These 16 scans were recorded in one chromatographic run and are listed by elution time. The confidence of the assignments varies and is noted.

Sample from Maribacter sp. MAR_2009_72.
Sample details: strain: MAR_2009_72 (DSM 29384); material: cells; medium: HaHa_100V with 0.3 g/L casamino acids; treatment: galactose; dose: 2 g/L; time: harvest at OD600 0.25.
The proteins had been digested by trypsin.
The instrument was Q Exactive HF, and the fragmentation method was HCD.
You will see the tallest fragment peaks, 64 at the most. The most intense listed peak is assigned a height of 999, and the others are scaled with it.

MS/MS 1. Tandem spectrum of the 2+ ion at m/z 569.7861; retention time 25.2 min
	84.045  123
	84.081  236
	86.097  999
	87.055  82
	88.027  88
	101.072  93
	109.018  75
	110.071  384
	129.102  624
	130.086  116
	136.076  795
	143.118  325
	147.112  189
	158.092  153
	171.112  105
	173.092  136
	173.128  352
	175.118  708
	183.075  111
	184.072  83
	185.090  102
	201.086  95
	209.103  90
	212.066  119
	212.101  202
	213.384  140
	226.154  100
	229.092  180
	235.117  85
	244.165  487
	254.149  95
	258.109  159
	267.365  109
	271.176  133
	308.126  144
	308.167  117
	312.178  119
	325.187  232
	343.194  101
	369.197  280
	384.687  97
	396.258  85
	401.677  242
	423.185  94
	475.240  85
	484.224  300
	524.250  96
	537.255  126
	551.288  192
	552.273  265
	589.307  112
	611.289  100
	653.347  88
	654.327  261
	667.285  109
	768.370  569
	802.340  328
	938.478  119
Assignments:
175.118 → y1
312.178 → y2
369.197 → y3
484.224 → y4
654.327 → y6
768.370 → y7
384.687 → y7²⁺
938.478 → y9
201.086 → b2
258.109 → b3
158.092 → y1-NH3
183.075 → b2-H2O
524.250 → b6-H2O
173.092 → a2
84.045 → immonium E-H2O
86.097 → immonium L/I
87.055 → immonium N
110.071 → immonium H
Putative IDs:
#1 EAGINGLN[Deamidated]GHR (confidence 99%)
Mods: deamidation on N8
Backbone bonds with an ion: 8 of 10
Residues the ladder does not order: E1-A2, G6-L7

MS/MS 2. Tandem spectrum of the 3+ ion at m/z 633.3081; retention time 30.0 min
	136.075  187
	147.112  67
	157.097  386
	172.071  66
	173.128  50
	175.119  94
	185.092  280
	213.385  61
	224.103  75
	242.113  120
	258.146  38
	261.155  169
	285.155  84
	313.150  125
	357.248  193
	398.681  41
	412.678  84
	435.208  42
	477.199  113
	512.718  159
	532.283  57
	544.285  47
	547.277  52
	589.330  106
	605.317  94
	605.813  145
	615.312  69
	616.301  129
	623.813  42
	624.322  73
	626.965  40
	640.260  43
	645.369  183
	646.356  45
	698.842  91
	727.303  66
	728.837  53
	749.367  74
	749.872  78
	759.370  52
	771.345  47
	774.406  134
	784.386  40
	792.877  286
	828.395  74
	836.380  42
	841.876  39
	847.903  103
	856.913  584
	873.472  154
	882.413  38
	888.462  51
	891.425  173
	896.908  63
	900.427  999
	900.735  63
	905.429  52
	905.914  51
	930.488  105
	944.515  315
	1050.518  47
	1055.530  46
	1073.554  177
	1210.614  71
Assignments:
175.119 → y1
547.277 → y5
646.356 → y6
873.472 → y8
944.515 → y9
1073.554 → y10
412.678 → b7²⁺
477.199 → b8²⁺
512.718 → b9²⁺
1055.530 → y10-H2O
626.965 → parent-H2O³⁺
136.075 → immonium Y
Putative IDs:
#1 MHGYYTAEANIVGVESR at M+1 (confidence 55%)
#2 another sequence or form (confidence 45%)

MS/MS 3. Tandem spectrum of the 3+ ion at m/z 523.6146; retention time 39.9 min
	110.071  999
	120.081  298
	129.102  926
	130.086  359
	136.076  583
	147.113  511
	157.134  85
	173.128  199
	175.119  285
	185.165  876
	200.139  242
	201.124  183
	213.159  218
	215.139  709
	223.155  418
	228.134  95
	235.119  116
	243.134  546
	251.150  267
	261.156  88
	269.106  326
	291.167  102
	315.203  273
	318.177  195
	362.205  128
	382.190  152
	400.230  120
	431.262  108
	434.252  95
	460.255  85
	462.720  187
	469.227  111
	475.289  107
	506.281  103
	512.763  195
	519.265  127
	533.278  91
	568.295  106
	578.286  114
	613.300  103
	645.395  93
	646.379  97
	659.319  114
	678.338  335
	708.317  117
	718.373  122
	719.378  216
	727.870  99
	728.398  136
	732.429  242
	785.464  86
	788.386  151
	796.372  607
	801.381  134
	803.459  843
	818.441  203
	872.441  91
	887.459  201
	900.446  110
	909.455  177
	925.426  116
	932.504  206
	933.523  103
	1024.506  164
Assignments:
147.113 → y1
261.156 → y2
318.177 → y3
431.262 → y4
788.386 → y7
887.459 → y8
1024.506 → y9
512.763 → y9²⁺
578.286 → y10²⁺
678.338 → y12²⁺
727.870 → y13²⁺
213.159 → b2
129.102 → y1-H2O
130.086 → y1-NH3
185.165 → a2
382.190 → int. LMH
110.071 → immonium H
Putative IDs:
#1 LVSLMHVNNEIGNK at M+1 (confidence 99%)
Mods: none
Backbone bonds with an ion: 10 of 13
Residues the ladder does not order: S3-L4, N8-E10

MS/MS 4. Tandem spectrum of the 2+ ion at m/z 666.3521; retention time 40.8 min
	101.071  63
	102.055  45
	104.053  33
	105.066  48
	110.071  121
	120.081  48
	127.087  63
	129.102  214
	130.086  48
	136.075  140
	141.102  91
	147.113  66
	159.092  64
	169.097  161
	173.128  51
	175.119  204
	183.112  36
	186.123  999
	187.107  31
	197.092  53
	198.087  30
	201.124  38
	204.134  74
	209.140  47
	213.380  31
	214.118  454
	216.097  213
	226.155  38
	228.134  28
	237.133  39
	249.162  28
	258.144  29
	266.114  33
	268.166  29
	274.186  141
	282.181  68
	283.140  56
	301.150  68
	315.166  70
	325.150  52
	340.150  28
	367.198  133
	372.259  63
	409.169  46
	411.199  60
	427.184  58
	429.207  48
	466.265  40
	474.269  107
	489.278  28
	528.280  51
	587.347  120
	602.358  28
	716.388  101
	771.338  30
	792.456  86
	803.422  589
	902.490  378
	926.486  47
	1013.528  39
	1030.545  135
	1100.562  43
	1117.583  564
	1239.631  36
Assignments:
175.119 → y1
274.186 → y2
474.269 → y4
587.347 → y5
716.388 → y6
803.422 → y7
902.490 → y8
1030.545 → y9
1117.583 → y10
214.118 → b2
301.150 → b3
429.207 → b4
528.280 → b5
1013.528 → y9-NH3
1100.562 → y10-NH3
197.092 → b2-NH3
283.140 → b3-H2O
411.199 → b4-H2O
186.123 → a2
169.097 → int. VS-H2O
187.107 → int. VS
198.087 → int. SQ-H2O
216.097 → int. SQ
228.134 → int. QV
315.166 → int. VSQ
101.071 → immonium Q
102.055 → immonium E
Putative IDs:
#1 NVSQVSELAEVR at M+1 (confidence 99%)
Mods: none
Backbone bonds with an ion: 9 of 11
Residues the ladder does not order: N1-V2, A9-E10

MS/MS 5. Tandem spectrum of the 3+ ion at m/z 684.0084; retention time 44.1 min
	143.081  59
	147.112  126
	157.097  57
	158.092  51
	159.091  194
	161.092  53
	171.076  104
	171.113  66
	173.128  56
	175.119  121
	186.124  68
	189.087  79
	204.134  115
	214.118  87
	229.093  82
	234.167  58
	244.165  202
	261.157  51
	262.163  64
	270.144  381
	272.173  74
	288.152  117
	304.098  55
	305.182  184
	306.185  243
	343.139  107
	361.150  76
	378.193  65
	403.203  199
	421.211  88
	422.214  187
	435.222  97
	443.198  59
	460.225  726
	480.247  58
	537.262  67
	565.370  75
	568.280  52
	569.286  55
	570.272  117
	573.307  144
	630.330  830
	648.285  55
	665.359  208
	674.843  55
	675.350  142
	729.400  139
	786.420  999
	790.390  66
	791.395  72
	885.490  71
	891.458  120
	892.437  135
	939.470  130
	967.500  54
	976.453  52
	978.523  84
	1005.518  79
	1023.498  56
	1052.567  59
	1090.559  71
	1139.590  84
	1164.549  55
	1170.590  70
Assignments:
175.119 → y1
403.203 → y5
460.225 → y6
573.307 → y7
630.330 → y8
729.400 → y9
786.420 → y10
885.490 → y11
1170.590 → y14
189.087 → b2
288.152 → b3
435.222 → b4
158.092 → y1-NH3
443.198 → y6-NH3
171.076 → b2-H2O
270.144 → b3-H2O
161.092 → a2
157.097 → int. VG
171.113 → int. GL
186.124 → int. NV-CO
214.118 → int. NV
229.093 → int. NN
Putative IDs:
#1 STVFSTQQGNNVGVGLGGGGGR at M+1 (confidence 95%)
Mods: none
Backbone bonds with an ion: 12 of 21
Residues the ladder does not order: S1-T2, S5-Q8, G9-N11

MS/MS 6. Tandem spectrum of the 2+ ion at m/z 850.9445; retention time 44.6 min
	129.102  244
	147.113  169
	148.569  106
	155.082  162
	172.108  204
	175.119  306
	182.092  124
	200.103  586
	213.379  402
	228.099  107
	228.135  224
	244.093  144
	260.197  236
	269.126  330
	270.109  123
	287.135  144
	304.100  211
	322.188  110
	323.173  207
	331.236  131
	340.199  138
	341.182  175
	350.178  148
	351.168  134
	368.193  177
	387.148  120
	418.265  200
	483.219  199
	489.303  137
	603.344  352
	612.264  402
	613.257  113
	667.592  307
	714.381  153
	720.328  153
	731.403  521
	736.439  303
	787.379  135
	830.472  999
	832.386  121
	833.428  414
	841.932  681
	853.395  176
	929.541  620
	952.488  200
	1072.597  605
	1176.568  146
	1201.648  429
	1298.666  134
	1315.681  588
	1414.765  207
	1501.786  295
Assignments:
147.113 → y1
260.197 → y2
331.236 → y3
418.265 → y4
489.303 → y5
603.344 → y6
731.403 → y7
830.472 → y8
929.541 → y9
1072.597 → y10
1201.648 → y11
1315.681 → y12
1414.765 → y13
1501.786 → y14
200.103 → b2
287.135 → b3
129.102 → y1-H2O
714.381 → y7-NH3
1298.666 → y12-NH3
182.092 → b2-H2O
269.126 → b3-H2O
270.109 → b3-NH3
368.193 → b4-H2O
483.219 → b5-NH3
612.264 → b6-NH3
172.108 → a2
841.932 → parent-H2O²⁺
228.135 → int. VQ
244.093 → int. NE
387.148 → int. NEE[Methyl]
Putative IDs:
#1 QASVNEE[Methyl]VVQNASALK (confidence 90%)
Mods: methylation on E7
Backbone bonds with an ion: 14 of 15
Residues the ladder does not order: Q1-A2

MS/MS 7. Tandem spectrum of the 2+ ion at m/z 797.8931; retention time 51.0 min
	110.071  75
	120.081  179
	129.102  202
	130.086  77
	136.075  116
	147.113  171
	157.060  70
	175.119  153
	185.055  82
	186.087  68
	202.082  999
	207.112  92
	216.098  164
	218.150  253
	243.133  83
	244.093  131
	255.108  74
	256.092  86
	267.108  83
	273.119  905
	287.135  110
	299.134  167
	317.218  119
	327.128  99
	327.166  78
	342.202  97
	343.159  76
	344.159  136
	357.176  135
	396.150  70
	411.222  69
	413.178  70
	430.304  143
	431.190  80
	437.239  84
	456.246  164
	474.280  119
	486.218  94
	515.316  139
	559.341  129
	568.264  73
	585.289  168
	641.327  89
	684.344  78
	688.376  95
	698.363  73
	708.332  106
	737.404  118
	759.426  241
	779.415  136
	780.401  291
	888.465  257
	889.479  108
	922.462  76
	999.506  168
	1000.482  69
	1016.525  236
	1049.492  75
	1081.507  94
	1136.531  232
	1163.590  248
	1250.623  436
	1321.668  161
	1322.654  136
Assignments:
147.113 → y1
218.150 → y2
317.218 → y3
430.304 → y4
559.341 → y5
688.376 → y6
759.426 → y7
888.465 → y8
1016.525 → y9
1163.590 → y10
1250.623 → y11
1321.668 → y12
202.082 → b2
273.119 → b3
344.159 → b4
431.190 → b5
129.102 → y1-H2O
130.086 → y1-NH3
999.506 → y9-NH3
185.055 → b2-NH3
255.108 → b3-H2O
256.092 → b3-NH3
327.128 → b4-NH3
413.178 → b5-H2O
186.087 → int. NA
243.133 → int. EL
342.202 → int. ELV
120.081 → immonium F
Putative IDs:
#1 SNAASFQEAEELVAK at M+1 (confidence 99%)
Mods: none
Backbone bonds with an ion: 13 of 14
Residues the ladder does not order: S1-N2

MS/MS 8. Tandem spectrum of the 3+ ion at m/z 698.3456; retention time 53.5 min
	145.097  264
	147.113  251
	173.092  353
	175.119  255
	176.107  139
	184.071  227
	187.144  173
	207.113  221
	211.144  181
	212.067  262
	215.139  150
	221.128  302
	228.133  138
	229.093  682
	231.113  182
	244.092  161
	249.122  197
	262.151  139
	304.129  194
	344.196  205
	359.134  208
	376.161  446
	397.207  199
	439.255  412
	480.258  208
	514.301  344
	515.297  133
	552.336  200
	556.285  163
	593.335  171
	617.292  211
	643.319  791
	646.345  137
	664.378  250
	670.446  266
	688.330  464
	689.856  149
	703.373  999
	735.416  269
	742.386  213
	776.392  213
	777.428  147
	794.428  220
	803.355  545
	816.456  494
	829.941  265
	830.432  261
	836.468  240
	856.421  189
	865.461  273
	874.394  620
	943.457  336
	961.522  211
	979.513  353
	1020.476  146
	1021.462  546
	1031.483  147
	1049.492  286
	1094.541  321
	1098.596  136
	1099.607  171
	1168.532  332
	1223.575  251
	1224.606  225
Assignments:
175.119 → y1
556.285 → y4
643.319 → y5
742.386 → y6
856.421 → y7
943.457 → y8
244.092 → b2
1049.492 → b11
1031.483 → b11-H2O
Putative IDs:
#1 ENLPHASVSGGVSNVSFSFR at M+2 (confidence 90%)
Mods: none
Backbone bonds with an ion: 8 of 19
Residues the ladder does not order: E1-N2, L3-G11, F17-F19

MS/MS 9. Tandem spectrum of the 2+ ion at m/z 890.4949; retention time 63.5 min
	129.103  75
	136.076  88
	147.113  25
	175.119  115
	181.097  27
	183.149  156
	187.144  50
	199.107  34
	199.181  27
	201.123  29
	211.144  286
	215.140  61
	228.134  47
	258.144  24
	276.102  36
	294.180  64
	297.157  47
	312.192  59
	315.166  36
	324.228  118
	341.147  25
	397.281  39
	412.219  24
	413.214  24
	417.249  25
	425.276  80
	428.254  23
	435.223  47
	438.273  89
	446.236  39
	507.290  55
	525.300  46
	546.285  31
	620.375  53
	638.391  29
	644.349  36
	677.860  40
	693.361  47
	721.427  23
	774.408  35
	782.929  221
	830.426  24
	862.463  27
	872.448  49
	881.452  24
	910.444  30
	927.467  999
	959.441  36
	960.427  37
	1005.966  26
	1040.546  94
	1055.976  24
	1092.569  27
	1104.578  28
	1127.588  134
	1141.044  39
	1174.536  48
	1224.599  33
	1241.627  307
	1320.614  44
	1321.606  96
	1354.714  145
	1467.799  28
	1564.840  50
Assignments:
175.119 → y1
417.249 → y3
546.285 → y4
693.361 → y5
830.426 → y6
927.467 → y7
1040.546 → y8
1127.588 → y9
1241.627 → y10
1354.714 → y11
677.860 → y11²⁺
1467.799 → y12
1564.840 → y13
782.929 → y13²⁺
215.140 → b2
312.192 → b3
425.276 → b4
910.444 → y7-NH3
1224.599 → y10-NH3
774.408 → y13-NH3²⁺
294.180 → b3-H2O
721.427 → b7-H2O
187.144 → a2
397.281 → a4
181.097 → int. TP-H2O
183.149 → int. PL-CO
199.107 → int. TP
201.123 → int. SI
211.144 → int. PL
228.134 → int. IN
297.157 → int. INS-H2O
315.166 → int. INS
324.228 → int. PLI
412.219 → int. NSIP
428.254 → int. LINS
438.273 → int. PLIN
525.300 → int. PLINS
638.391 → int. PLINSI
Putative IDs:
#1 LTPLINSIPHFEIER at M+1 (confidence 99%)
Mods: none
Backbone bonds with an ion: 12 of 14
Residues the ladder does not order: L1-T2, I13-E14

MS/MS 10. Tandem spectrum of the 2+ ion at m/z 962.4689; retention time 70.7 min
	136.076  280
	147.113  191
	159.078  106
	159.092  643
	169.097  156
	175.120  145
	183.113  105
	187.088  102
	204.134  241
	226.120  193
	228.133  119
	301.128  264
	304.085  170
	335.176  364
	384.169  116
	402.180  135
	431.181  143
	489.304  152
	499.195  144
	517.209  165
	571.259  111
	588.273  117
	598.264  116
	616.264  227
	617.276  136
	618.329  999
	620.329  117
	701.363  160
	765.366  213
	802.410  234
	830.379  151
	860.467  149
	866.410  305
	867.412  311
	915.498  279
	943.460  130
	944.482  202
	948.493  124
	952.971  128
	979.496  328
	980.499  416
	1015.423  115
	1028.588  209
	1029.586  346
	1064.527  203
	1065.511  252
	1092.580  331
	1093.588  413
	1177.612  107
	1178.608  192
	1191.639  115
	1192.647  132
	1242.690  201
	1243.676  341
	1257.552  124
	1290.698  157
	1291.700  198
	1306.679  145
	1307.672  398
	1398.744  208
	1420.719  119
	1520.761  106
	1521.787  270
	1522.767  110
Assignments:
147.113 → y1
204.134 → y2
335.176 → y3
618.329 → y6
765.366 → y7
866.410 → y8
979.496 → y9
1092.580 → y10
1191.639 → y11
1306.679 → y12
1520.761 → y14
301.128 → b3
402.180 → b4
517.209 → b5
616.264 → b6
830.379 → b8
943.460 → b9
701.363 → y7-CH4SO
915.498 → y9-CH4SO
1028.588 → y10-CH4SO
802.410 → y15-H2O²⁺
384.169 → b4-H2O
499.195 → b5-H2O
598.264 → b6-H2O
952.971 → parent-NH3²⁺
431.181 → int. TDVD
159.092 → immonium W
867.412 → y8 13C
980.499 → y9 13C
1029.586 → y10-CH4SO 13C
1093.588 → y10 13C
1192.647 → y11 13C
1307.672 → y12 13C
Putative IDs:
#1 GGWTDVDVIITM[Oxidation]PSVMGK at M+2 (confidence 90%)
Mods: oxidation on M12
Backbone bonds with an ion: 13 of 17
Residues the ladder does not order: G1-W3, P13-V15

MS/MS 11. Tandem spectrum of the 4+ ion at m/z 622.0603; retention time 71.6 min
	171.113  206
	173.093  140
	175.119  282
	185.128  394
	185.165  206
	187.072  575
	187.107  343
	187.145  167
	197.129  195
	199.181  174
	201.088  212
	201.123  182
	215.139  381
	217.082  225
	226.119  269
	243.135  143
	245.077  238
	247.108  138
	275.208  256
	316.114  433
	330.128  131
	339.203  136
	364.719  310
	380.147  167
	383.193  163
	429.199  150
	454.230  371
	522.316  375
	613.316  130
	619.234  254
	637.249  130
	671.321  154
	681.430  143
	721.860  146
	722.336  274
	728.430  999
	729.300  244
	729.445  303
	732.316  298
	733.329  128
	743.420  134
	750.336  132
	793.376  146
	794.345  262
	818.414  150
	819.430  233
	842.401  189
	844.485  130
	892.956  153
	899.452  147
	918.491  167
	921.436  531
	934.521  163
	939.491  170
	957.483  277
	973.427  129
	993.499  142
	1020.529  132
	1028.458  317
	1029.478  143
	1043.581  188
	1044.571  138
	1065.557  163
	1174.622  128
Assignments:
275.208 → y2
728.430 → y6
364.719 → y6²⁺
1043.581 → y9
1174.622 → y10
721.860 → y12²⁺
892.956 → y15²⁺
957.483 → y16²⁺
187.072 → b2
316.114 → b3
429.199 → b4
187.107 → y3-NH3²⁺
339.203 → int. PQL
454.230 → int. EVPQ
Putative IDs:
#1 ADELAAETIQHMMSEVPQLDKK at M+1 (confidence 90%)
Mods: none
Backbone bonds with an ion: 10 of 21
Residues the ladder does not order: A1-D2, T8-Q10, H11-M12, S14-V16, P17-D20

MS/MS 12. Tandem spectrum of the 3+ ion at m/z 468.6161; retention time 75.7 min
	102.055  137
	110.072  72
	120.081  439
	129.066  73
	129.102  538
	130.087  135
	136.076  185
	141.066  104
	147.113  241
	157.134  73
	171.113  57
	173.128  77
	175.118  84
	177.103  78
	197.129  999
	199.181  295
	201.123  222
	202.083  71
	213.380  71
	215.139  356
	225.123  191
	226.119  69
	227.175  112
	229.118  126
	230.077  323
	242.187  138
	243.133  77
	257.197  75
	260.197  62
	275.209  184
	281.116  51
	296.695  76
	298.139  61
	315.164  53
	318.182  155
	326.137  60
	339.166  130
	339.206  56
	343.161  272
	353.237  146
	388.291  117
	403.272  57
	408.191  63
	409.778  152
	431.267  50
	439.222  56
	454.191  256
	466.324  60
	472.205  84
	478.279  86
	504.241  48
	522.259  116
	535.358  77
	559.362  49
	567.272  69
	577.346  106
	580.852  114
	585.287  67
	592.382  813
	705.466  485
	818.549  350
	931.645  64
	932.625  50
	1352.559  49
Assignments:
147.113 → y1
275.209 → y2
388.291 → y3
535.358 → y4
592.382 → y5
296.695 → y5²⁺
705.466 → y6
353.237 → y6²⁺
818.549 → y7
409.778 → y7²⁺
931.645 → y8
466.324 → y8²⁺
580.852 → y10²⁺
243.133 → b2
472.205 → b4
585.287 → b5
129.102 → y1-H2O
130.087 → y1-NH3
257.197 → y2-H2O
225.123 → b2-H2O
339.166 → b3-H2O
454.191 → b4-H2O
567.272 → b5-H2O
102.055 → a1
215.139 → a2
171.113 → int. IG
199.181 → int. IL-CO
201.123 → int. DI-CO
202.083 → int. ND-CO
227.175 → int. IL
229.118 → int. DI
230.077 → int. ND
242.187 → int. LK
318.182 → int. IGF
343.161 → int. LND
431.267 → int. LIGF
120.081 → immonium F
Putative IDs:
#1 ELNDILIGFLKK at M+1 (confidence 99%)
Mods: none
Backbone bonds with an ion: 9 of 11
Residues the ladder does not order: E1-L2, N3-D4

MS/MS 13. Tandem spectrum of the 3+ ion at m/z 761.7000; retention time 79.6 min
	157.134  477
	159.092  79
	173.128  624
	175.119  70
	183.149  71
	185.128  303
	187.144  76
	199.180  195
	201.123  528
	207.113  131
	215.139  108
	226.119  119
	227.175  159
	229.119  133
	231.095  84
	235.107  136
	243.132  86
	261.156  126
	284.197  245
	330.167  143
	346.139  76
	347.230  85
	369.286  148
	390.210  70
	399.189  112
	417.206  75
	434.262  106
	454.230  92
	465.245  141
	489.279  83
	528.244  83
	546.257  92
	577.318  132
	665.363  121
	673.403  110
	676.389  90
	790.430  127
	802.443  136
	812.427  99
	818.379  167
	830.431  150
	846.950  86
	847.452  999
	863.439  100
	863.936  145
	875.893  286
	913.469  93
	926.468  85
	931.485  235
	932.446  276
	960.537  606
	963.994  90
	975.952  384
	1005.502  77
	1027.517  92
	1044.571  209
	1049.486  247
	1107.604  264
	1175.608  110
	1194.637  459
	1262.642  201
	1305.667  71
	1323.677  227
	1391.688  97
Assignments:
489.279 → y4
673.403 → y6
802.443 → y7
931.485 → y8
1044.571 → y9
1175.608 → y10
1262.642 → y11
1391.688 → y12
818.379 → y14²⁺
875.893 → y15²⁺
975.952 → y17²⁺
1049.486 → y18²⁺
185.128 → b2
913.469 → y8-H2O
157.134 → a2
Putative IDs:
#1 ALFSLDDEESMLEEAIRGEK at M+1 (confidence 99%)
Mods: none
Backbone bonds with an ion: 12 of 19
Residues the ladder does not order: A1-L2, S4-L5, D7-E8, A15-I16, R17-K20

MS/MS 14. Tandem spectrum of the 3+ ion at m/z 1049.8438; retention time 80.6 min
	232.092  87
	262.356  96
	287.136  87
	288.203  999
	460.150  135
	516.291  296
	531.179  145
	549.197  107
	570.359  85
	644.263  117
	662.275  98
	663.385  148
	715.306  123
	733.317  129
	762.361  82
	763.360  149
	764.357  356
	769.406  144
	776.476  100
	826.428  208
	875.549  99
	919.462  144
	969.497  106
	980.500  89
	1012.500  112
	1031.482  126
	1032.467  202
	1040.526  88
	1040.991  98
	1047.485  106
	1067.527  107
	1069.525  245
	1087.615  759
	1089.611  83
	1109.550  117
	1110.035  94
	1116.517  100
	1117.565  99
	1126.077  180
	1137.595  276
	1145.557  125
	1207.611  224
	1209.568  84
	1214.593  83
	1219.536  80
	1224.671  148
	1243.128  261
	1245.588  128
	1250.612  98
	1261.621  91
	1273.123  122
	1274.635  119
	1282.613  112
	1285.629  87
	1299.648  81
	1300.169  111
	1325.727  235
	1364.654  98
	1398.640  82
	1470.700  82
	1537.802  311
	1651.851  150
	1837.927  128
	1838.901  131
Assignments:
288.203 → y2
663.385 → y5
776.476 → y6
875.549 → y7
1087.615 → y9
1224.671 → y10
1325.727 → y11
1537.802 → y13
769.406 → y13²⁺
1651.851 → y14
826.428 → y14²⁺
1837.927 → y16
919.462 → y16²⁺
1012.500 → y18²⁺
1069.525 → y19²⁺
1126.077 → y20²⁺
1207.611 → y21²⁺
1243.128 → y22²⁺
1299.648 → y23²⁺
232.092 → b3
549.197 → b6
662.275 → b7
733.317 → b8
1117.565 → y20-NH3²⁺
460.150 → b5-H2O
531.179 → b6-H2O
644.263 → b7-H2O
715.306 → b8-H2O
Putative IDs:
#1 SSGMDALAYLNSVADNPDTHPDVIFLDIR at M+1 (confidence 99%)
Mods: none
Backbone bonds with an ion: 17 of 28
Residues the ladder does not order: S1-G3, M4-A6, S12-V13, A14-D15, P17-D18, P21-D22, F25-D27, I28-R29

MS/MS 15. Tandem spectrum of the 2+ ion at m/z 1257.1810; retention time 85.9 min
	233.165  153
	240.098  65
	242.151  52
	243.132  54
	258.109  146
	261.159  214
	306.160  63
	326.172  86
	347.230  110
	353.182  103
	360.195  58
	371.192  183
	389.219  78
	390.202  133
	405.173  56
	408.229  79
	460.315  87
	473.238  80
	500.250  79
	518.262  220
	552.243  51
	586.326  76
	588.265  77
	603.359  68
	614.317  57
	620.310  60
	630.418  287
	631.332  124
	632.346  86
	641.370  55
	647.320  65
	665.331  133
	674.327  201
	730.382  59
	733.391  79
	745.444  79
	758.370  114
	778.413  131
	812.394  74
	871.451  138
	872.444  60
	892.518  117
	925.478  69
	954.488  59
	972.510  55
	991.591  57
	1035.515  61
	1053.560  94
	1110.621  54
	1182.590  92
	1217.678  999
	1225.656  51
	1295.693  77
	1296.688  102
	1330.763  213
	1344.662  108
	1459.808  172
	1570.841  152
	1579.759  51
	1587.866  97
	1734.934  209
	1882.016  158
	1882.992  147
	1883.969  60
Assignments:
347.230 → y3
460.315 → y4
630.418 → y6
745.444 → y7
892.518 → y8
991.591 → y9
1217.678 → y11
1330.763 → y12
1459.808 → y13
1587.866 → y14
1734.934 → y15
1882.016 → y16
261.159 → b2
390.202 → b3
518.262 → b4
778.413 → b6
925.478 → b7
1053.560 → b8
1182.590 → b9
1570.841 → y14-NH3
500.250 → b4-H2O
614.317 → b5-NH3
1035.515 → b8-H2O
233.165 → a2
240.098 → int. EQ-H2O
242.151 → int. QL
243.132 → int. LE
258.109 → int. EQ
326.172 → int. PEV
353.182 → int. LEQ-H2O
371.192 → int. LEQ
389.219 → int. QLF
408.229 → int. LFF
473.238 → int. PEVF
552.243 → int. FFQE
588.265 → int. PEVFD
Putative IDs:
#1 FLEQLFFQEIPEVFDGLITVK at M+1 (confidence 99%)
Mods: none
Backbone bonds with an ion: 15 of 20
Source protein: Transcription termination/antitermination protein NusA (nusA, A0A1H4MUA6)
Residues the ladder does not order: F1-L2, P11-E12, G16-L17, T19-K21

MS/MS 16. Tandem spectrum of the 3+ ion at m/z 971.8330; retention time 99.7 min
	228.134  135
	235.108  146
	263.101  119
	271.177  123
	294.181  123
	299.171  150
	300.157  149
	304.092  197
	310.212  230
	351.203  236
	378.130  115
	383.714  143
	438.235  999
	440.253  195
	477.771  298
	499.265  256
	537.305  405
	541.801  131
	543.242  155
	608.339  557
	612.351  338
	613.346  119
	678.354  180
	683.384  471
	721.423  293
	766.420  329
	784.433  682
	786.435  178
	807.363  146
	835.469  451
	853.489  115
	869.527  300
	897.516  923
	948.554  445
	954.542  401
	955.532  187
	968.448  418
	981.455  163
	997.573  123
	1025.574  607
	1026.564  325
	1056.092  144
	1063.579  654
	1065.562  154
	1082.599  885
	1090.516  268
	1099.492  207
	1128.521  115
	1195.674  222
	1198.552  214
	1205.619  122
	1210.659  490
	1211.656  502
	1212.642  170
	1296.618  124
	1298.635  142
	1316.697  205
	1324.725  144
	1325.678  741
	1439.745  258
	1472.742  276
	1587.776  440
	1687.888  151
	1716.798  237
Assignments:
294.181 → y2
351.203 → y3
438.235 → y4
537.305 → y5
608.339 → y6
721.423 → y7
835.469 → y8
948.554 → y9
1063.579 → y10
1210.659 → y11
1325.678 → y12
1472.742 → y13
1587.776 → y14
1716.798 → y15
499.265 → b4
612.351 → b5
683.384 → b6
784.433 → b7
897.516 → b8
954.542 → b9
477.771 → b9²⁺
1025.574 → b10
1082.599 → b11
541.801 → b11²⁺
1195.674 → b12
1324.725 → b13
1439.745 → b14
766.420 → b7-H2O
383.714 → b7-H2O²⁺
440.253 → b8-H2O²⁺
1065.562 → b11-NH3
869.527 → a8
228.134 → int. LN
235.108 → int. DF-CO
263.101 → int. DF
299.171 → int. NLA
300.157 → int. GLE
378.130 → int. DFD
1211.656 → y11 13C
Putative IDs:
#1 RNVEIATIGAGLEDFDFDLNLAVSGFK at M+2 (confidence 99%)
Mods: none
Backbone bonds with an ion: 22 of 26
Source protein: Gliding motility-associated protein GldM (SAMN05192540_0620, A0A1H4JWF0)
Residues the ladder does not order: R1-E4, F26-K27